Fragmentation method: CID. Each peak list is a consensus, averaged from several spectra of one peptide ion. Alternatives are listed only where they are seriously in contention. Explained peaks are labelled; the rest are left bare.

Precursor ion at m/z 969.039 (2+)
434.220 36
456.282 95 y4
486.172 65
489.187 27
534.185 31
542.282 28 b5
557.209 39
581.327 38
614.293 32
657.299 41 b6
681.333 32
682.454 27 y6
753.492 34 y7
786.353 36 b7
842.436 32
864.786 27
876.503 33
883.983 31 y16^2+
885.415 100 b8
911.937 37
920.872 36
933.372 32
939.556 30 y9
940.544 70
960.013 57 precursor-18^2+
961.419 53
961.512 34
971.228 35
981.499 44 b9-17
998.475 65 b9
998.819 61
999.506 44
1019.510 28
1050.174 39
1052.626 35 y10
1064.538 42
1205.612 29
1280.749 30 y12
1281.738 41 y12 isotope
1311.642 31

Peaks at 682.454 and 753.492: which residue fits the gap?
The gap is 71.038, which matches alanine (A), residue mass 71.037.

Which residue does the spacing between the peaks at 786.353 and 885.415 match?
Gap of 99.062 observed, consistent with residue mass 99.068 for valine (V).

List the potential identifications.
#1 VAQDKDEVIGEAIIPLAR, probability 99%

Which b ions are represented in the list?
b5, b6, b7, b8 and b9.

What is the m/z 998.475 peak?
It is b9 at m/z 998.475: the first 9 residues (VAQDKDEVI), charge 1+.

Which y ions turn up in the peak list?
y4, y6, y7, y9, y10, y12 and y16.

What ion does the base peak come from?
Identity of m/z 885.415: b8 - the first 8 residues (VAQDKDEV), charge 1+.